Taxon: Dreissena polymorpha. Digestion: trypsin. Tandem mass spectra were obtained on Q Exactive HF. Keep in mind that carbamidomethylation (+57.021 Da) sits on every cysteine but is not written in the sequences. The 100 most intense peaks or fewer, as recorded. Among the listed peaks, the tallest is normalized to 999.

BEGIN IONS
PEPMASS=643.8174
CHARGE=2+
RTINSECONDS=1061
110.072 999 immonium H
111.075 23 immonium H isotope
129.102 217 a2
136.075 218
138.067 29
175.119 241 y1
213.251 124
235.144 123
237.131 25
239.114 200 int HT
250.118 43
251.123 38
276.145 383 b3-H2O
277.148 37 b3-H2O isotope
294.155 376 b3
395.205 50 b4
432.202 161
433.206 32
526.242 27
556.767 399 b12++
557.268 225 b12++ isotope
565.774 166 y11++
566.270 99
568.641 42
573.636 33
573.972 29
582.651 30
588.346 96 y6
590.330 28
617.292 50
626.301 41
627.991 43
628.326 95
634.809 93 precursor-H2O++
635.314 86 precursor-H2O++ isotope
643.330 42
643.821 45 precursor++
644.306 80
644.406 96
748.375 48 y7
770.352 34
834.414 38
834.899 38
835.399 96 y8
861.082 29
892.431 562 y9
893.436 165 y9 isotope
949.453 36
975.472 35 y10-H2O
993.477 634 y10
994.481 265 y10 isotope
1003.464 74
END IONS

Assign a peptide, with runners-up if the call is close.
1) GVHTGSCGAATLR (confidence 99%)

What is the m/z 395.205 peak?
m/z 395.205 is due to b4, that is, the first 4 residues (GVHT), charge 1+.

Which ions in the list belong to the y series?
y1, y6, y7, y8, y9, y10 and y11.

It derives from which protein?
(S)-3-amino-2-methylpropionate transaminase (DPMN_032975, A0A9D4RIS5), residues 459 to 471.